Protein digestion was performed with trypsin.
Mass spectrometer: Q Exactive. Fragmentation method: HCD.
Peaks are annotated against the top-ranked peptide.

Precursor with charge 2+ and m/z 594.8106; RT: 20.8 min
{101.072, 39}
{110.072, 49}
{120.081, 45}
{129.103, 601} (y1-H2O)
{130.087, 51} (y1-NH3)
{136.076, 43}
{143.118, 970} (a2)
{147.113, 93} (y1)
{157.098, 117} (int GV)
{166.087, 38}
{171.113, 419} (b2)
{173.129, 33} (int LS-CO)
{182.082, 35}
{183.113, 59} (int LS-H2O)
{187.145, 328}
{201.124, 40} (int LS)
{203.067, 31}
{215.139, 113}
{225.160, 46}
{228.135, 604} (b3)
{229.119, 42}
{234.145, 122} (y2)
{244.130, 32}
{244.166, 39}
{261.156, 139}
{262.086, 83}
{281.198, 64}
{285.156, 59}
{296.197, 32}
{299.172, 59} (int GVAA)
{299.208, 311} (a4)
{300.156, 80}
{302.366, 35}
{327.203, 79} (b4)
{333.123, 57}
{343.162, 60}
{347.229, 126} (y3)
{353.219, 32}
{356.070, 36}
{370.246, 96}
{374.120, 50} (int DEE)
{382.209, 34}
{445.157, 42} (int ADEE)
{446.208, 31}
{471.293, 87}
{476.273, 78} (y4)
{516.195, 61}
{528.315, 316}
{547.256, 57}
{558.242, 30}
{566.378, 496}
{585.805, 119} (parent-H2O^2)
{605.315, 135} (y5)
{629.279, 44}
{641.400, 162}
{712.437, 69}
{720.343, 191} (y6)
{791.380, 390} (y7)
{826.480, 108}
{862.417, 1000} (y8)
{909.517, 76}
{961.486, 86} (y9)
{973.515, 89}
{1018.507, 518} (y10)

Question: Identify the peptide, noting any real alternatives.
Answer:
1) GIGVAADEELSK	99%